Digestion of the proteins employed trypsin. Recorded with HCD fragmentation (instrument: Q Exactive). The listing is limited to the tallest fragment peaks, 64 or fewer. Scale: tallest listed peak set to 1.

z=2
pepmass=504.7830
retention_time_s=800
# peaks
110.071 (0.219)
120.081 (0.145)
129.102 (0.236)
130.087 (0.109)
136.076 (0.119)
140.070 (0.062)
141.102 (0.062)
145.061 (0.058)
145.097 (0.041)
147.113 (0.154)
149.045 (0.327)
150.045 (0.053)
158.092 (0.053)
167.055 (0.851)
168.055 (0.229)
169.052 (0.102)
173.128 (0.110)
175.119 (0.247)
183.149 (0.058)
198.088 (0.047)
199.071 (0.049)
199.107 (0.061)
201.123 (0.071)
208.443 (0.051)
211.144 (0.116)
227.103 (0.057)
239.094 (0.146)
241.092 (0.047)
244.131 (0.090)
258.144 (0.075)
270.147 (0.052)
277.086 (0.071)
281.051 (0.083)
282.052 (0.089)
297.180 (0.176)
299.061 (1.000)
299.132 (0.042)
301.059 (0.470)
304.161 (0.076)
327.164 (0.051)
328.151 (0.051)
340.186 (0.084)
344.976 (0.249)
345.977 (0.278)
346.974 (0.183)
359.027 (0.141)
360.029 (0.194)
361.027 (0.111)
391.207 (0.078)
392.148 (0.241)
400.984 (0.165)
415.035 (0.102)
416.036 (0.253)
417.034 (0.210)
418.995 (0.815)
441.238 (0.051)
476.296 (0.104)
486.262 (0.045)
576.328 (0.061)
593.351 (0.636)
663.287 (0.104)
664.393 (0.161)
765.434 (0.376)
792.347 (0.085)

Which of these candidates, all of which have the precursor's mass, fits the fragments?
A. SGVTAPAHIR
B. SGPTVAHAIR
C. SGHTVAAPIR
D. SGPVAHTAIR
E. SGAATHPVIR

Answer: A
Matched fragment ions of the b and y series: 7 for A, 2 for B, 2 for C, 2 for D and 2 for E.

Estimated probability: 0.99
Peak annotations:
mz,ion
175.119,y1
593.351,y5
297.180,y5++
664.393,y6
765.434,y7
145.061,b2
244.131,b3
158.092,y1-NH3
576.328,y5-NH3
327.164,b4-H2O
110.071,imm(H)